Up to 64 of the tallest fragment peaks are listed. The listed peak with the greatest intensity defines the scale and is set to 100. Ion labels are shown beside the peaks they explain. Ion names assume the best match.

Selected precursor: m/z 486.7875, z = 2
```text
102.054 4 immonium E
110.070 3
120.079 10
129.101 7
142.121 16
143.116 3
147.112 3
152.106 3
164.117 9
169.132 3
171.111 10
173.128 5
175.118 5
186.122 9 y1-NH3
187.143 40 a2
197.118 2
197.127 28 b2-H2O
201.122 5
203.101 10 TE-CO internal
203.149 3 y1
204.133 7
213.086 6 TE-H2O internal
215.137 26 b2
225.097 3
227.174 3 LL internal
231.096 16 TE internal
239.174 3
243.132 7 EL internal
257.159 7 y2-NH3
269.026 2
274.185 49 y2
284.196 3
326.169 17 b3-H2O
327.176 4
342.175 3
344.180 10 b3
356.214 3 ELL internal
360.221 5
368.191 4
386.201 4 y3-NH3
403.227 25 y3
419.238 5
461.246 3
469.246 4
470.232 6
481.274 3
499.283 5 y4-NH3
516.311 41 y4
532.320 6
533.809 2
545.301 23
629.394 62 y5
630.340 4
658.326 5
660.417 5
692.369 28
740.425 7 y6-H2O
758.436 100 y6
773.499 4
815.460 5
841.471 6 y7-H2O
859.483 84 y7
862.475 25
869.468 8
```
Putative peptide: ITELLEAR[Dimethyl] (confidence 90%)
PTMs: dimethylation on R8
Elemental formula: C43H77N11O14
Theoretical neutral mass: 971.5651 Da
Matched intensity: 69%
Bonds covered: 7 of 7
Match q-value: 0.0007
Protein: DNA-directed RNA polymerase subunit beta' (rpoC, A5FIJ4)
Position in protein: 1148-1155
Organism: Flavobacterium johnsoniae

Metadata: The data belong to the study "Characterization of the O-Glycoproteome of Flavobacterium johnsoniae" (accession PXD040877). Organism of origin: Flavobacterium johnsoniae UW101. The study characterises the O-glycoproteome of the gliding Bacteroidota bacterium Flavobacterium johnsoniae, identifying glycosylation sites and the major glycan structure. Cells were fractionated into membrane (cell envelope), soluble and culture fluid fractions. Each fraction was separated by SDS-PAGE into 12 bands and analysed. Sample details: strain: UW101; material: soluble fraction; extract: SDS-PAGE gel bands, trypsin digest. Protease for the digest: trypsin. MS used: Orbitrap Fusion Lumos.